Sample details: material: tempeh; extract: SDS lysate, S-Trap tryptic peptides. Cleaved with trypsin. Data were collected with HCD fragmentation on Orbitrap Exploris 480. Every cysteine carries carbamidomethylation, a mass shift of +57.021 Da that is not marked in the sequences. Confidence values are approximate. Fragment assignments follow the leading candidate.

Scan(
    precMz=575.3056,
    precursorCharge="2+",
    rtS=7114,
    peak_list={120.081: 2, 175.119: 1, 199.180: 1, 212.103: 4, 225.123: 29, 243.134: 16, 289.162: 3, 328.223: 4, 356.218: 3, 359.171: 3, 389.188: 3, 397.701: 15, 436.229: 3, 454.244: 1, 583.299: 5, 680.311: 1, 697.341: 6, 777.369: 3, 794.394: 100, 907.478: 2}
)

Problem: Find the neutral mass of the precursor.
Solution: Multiplying (m/z − 1.00728) by 2 gives a neutral mass of 1148.597 Da.

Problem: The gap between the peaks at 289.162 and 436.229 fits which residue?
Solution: The observed gap, 147.067, agrees with the residue mass of phenylalanine (F), 147.068.

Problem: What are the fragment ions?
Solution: 175.119: y1, 289.162: y3, 436.229: y4, 583.299: y5, 697.341: y6, 794.394: y7, 397.701: y7²⁺, 907.478: y8, 454.244: y8²⁺, 243.134: b2, 356.218: b3, 680.311: y6-NH3, 777.369: y7-NH3, 389.188: y7-NH3²⁺, 225.123: b2-H2O, 328.223: a3, 212.103: internal-PN, 359.171: internal-PNF, 120.081: F immonium

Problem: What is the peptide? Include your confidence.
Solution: (ac)-SLIPNFFGGR
Chance of being right: 99%

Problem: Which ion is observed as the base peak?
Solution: m/z 794.394 is y7: the last 7 residues (PNFFGGR), charge 1+.

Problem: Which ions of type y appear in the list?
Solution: y1, y3, y4, y5, y6, y7 and y8.

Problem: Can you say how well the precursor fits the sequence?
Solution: Calculated m/z: 575.3062; error: -1.0 ppm.

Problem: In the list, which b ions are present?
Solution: b2 and b3.